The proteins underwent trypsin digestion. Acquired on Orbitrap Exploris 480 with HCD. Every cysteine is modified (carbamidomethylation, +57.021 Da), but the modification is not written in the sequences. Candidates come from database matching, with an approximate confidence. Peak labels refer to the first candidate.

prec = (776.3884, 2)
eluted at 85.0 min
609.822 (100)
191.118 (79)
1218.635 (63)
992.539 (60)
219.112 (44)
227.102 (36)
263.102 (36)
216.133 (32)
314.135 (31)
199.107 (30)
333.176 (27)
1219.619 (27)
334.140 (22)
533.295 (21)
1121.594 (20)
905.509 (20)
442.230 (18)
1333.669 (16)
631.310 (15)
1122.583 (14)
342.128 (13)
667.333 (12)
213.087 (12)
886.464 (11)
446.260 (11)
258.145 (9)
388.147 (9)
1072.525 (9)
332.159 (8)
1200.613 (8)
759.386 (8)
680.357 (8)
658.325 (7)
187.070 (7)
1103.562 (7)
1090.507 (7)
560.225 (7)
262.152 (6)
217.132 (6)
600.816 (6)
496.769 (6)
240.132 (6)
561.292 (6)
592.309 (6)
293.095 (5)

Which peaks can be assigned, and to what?
333.176 is y3 +GEK, 446.260 is y4 +L, 533.295 is y5 +S, 680.357 is y6 +F, 905.509 is y8 +KP, 992.539 is y9 +S, 496.769 is y9^2, 1121.594 is y10 +E, 561.292 is y10^2, 1218.635 is y11 +P, 609.822 is y11^2, 1333.669 is y12 +D, 667.333 is y12^2, 219.112 is b2 +AF, 334.140 is b3 +D, 560.225 is b5 +PE, 258.145 is y2-H2O, 1103.562 is y10-H2O, 1200.613 is y11-H2O, 600.816 is y11-H2O^2, 658.325 is y12-H2O^2, 191.118 is a2, 187.070 is internal GE, 199.107 is internal PE-CO, 213.087 is internal DP, 216.133 is internal SK, 227.102 is internal PE, 263.102 is internal FD, 314.135 is internal PES, 332.159 is internal PFS, 342.128 is internal DPE, 442.230 is internal PESK, 631.310 is internal PFSLGE

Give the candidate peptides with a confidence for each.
{"AFDPESKPFSLGEK": 0.99}

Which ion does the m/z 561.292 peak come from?
That peak, m/z 561.292, is y10^2: the last 10 residues (ESKPFSLGEK), charge 2+.

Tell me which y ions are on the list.
y3, y4, y5, y6, y8, y9, y10, y11 and y12.

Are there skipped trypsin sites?
The peptide contains none.

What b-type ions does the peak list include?
b2, b3 and b5.